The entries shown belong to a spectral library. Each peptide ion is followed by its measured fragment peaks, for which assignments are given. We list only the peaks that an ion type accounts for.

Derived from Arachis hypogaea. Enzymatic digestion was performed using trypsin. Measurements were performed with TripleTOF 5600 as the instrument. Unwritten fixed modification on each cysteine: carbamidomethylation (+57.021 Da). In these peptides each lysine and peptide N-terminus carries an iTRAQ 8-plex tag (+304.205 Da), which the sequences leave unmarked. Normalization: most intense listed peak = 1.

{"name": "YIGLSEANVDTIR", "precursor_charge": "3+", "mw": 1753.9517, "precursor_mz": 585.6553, "masses": [136.076, 175.119, 305.211, 389.257, 440.276, 468.273, 504.279, 581.369, 603.346, 638.390, 717.385, 788.428, 917.465, 1004.501], "heights": [0.44, 0.36, 0.13, 0.25, 0.21, 1.00, 0.25, 0.16, 0.13, 0.50, 0.25, 0.19, 0.12, 0.12], "annotation": ["immonium Y", "y1", "whole tag", "y3", "a1", "b1", "y4", "b2", "y5", "b3", "y6", "y7", "y8", "y9"]}
Confidence in the match: 0.99

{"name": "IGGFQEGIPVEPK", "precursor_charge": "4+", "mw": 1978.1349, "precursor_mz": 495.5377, "masses": [102.055, 274.688, 305.208, 330.203, 390.303, 418.284, 451.321, 475.312, 504.339, 532.333, 548.364, 651.402, 659.396, 677.396, 679.401, 779.461, 807.462, 873.529, 976.497, 993.519, 1106.600], "heights": [0.11, 0.36, 0.30, 0.06, 0.09, 0.43, 0.76, 0.25, 0.06, 0.68, 1.00, 0.11, 0.10, 0.06, 0.19, 0.06, 0.18, 0.10, 0.07, 0.19, 0.14], "annotation": ["immonium E", "y2^2+", "whole tag", "y3-18^2+", "a1", "b1", "y1", "b2", "a3", "b3", "y2", "a4", "y3-18", "y3", "b4", "a5", "b5", "y5", "b7-17", "b7", "b8"]}
Confidence in the match: 0.99

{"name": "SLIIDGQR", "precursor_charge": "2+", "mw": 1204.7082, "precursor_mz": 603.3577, "masses": [158.092, 175.118, 305.212, 360.197, 392.242, 458.197, 505.330, 588.304, 618.406, 814.473, 846.521, 1205.705], "heights": [0.04, 0.10, 0.06, 0.34, 0.06, 0.03, 0.04, 0.04, 0.07, 0.05, 0.05, 1.00], "annotation": ["y1-17", "y1", "whole tag", "y3", "b1", "y4-17", "b2", "y5", "b3", "y7", "b5", "p"]}
Confidence in the match: 0.95